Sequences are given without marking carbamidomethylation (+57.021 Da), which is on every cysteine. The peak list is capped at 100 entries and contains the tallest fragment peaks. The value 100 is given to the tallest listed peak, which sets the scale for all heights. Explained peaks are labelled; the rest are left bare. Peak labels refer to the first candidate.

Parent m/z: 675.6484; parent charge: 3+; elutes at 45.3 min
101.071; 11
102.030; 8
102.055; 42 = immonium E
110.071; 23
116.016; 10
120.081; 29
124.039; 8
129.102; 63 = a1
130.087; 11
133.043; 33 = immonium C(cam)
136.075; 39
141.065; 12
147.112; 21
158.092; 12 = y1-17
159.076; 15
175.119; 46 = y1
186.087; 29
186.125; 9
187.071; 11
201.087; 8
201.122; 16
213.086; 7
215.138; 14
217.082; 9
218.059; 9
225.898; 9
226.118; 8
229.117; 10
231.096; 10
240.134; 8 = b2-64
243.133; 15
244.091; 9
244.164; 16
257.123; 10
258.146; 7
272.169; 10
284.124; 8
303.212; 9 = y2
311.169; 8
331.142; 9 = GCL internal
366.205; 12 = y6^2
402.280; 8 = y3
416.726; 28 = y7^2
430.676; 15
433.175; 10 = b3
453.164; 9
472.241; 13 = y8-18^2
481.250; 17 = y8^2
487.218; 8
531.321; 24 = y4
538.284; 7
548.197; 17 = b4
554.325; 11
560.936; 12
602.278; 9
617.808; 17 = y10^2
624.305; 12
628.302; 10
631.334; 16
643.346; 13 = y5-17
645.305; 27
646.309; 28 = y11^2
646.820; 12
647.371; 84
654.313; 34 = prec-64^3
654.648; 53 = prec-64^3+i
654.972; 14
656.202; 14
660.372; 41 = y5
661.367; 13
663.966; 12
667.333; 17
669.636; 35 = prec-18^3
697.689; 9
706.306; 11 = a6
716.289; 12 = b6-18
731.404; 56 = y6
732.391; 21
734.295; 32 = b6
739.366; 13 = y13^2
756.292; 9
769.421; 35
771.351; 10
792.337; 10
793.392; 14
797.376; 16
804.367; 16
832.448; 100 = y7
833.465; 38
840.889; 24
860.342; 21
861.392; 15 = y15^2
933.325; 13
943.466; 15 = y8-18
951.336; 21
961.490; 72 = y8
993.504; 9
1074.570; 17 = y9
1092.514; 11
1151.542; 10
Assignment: [Formyl]-KM[Oxidation]EDSVGCLETAEEVKR, 55%; else other, 45%
Neutral mass: 2023.923 Da

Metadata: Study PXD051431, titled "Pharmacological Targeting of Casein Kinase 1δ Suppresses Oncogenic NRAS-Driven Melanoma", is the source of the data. Organism: Homo sapiens. Conditions of this sample: material: cells; treatment: bait: FLAG-S-USP46; extract: tandem affinity purification (anti-FLAG then S-protein). Proteolysis: trypsin. Peptides were fragmented with HCD and the spectra were recorded on Q Exactive.